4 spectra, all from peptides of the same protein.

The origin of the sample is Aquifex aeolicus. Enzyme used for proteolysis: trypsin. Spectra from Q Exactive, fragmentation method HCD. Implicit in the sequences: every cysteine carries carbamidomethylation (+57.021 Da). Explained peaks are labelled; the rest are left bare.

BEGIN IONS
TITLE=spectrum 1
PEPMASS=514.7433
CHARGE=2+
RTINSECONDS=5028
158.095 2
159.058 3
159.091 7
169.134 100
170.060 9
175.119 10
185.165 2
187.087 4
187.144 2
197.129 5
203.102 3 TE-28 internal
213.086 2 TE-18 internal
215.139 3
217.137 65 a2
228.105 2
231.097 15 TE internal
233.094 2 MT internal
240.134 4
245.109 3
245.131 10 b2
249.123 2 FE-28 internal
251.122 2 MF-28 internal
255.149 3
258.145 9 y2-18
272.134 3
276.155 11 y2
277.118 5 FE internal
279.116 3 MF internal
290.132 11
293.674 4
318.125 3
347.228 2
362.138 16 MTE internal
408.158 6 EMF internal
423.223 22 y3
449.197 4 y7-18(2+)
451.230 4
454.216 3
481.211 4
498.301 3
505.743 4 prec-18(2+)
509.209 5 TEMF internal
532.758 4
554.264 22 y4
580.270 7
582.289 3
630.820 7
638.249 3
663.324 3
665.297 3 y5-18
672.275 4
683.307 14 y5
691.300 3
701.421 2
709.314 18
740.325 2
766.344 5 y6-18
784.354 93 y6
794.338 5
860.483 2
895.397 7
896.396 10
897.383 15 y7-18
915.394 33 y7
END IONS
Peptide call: LMTEMFEK
Assignment confidence: confident

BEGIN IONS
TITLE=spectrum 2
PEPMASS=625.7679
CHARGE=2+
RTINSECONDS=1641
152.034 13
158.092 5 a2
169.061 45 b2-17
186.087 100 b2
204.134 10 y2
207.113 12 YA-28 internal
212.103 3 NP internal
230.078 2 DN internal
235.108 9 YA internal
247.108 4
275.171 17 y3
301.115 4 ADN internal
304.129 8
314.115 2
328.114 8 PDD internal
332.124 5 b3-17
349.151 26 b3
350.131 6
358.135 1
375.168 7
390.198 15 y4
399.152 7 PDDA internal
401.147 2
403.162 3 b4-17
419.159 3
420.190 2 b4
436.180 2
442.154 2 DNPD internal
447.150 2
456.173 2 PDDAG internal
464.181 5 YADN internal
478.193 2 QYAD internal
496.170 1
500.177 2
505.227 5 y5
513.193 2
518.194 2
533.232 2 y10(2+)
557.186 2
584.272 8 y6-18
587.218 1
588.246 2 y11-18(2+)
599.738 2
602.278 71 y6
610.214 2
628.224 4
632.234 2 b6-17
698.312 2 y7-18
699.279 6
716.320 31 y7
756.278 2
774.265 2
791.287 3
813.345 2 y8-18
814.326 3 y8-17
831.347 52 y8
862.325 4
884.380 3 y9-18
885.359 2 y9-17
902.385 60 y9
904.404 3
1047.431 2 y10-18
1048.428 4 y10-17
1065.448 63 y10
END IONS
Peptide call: GQYADNPDDAGK
Assignment confidence: confident

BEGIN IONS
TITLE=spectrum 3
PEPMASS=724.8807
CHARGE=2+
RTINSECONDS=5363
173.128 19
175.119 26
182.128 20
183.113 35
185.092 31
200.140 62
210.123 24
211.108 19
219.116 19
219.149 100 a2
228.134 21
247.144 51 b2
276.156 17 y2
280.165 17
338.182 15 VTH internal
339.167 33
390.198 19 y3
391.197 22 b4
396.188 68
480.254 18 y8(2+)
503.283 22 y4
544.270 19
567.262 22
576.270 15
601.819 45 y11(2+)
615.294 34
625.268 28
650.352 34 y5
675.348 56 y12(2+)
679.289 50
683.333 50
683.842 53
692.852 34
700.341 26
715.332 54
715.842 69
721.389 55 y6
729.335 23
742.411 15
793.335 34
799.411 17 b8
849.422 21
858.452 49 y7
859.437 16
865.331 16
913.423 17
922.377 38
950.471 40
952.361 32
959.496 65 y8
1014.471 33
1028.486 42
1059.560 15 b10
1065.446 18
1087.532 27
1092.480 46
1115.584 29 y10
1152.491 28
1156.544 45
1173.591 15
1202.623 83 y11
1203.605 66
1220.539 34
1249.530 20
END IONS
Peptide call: VFSGVTHAFLNEK
Assignment confidence: confident
Probably mixed in: QVQGLENPM[Oxidation]EMR/2 at m/z 724.34, with y1 175.119, b2 228.134, y5 679.289, y6 793.335, y7 922.377, y9 1092.480, y10 1220.539

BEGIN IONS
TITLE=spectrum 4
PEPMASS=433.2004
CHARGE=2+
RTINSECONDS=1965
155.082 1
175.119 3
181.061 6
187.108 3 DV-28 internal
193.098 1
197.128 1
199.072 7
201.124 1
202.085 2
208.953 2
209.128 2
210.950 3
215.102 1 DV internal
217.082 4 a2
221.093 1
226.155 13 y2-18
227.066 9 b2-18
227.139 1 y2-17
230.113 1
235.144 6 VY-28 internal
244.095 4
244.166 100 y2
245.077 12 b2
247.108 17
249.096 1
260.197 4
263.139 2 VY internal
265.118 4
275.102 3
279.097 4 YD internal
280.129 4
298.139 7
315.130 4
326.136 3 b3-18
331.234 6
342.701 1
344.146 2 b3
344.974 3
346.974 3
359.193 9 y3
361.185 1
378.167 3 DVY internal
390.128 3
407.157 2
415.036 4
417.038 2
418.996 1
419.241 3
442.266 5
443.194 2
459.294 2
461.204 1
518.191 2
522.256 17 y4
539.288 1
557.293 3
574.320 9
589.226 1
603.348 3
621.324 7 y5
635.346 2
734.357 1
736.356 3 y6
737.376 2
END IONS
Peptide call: EDVYDPK
Assignment confidence: confident

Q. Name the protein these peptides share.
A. Putative carboxymethylenebutenolidase (aq_1997, O67802).

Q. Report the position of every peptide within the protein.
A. GQYADNPDDAGK (66-77), LMTEMFEK (78-85), VFSGVTHAFLNEK (193-205), EDVYDPK (207-213).

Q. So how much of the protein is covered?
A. Sequence coverage: 40/231 residues, 17%.